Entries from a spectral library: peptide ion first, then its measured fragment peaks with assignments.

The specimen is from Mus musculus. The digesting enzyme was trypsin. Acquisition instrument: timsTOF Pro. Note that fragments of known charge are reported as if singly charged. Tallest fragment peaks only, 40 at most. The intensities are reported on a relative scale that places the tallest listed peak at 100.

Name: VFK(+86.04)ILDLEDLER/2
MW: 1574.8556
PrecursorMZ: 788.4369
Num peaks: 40
267.097 3
433.278 3 a3
436.216 4 y7-18^2+
441.303 3
447.900 3
461.276 62 b3
475.284 3
519.271 3
546.367 3 a4
574.363 24 b4
579.323 3
658.680 3
661.318 11 y5
666.382 7
687.445 6 b5
688.445 7
706.396 4
739.905 5
774.398 7 y6
775.411 7
790.398 16
801.374 3
802.465 12 b6
846.445 3
889.430 43 y7
981.842 3
993.729 3
1002.510 70 y8
1115.597 50 y9
1174.744 8
1293.987 4
1312.726 5
1329.725 57 y10
1332.730 11
1476.791 15 y11
1507.918 3
1557.870 11
1561.743 9
1575.861 100 parent
1575.968 13
ID confidence: highly likely, 90%

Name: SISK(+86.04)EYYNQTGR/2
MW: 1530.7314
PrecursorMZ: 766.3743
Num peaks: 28
302.171 2 int(SK(+86.04))
333.188 1 y3
431.213 3 int(SK(+86.04)E)
461.248 2 y4
484.282 1 b4-18
502.284 4 b4
575.292 7 y5
594.279 1 int(SK(+86.04)EY)
613.318 3 b5-18
631.332 5 b5
688.277 1
714.866 1
738.351 8 y6
749.361 1
776.375 2 b6-18
794.390 4 b6
901.414 17 y7
958.457 2
1030.461 13 y8
1071.500 2 b8
1199.575 1 b9
1244.584 3 y9
1314.595 3 y10-17
1331.623 28 y10
1331.647 2
1477.693 5
1514.724 18
1531.740 100 parent
ID confidence: highly likely, 90%

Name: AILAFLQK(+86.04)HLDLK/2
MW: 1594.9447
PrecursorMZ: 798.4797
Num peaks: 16
298.215 1 b3
369.246 1 b4
488.312 2 y4
625.363 3 y5
629.403 2 b6
781.439 3
839.500 1 y6
840.498 2
967.554 5 y7
1080.637 3 y8
1227.709 5 y9
1298.744 6 y10
1336.762 2 b11
1411.824 7 y11
1595.747 1
1595.947 100 parent
ID confidence: highly likely, 90%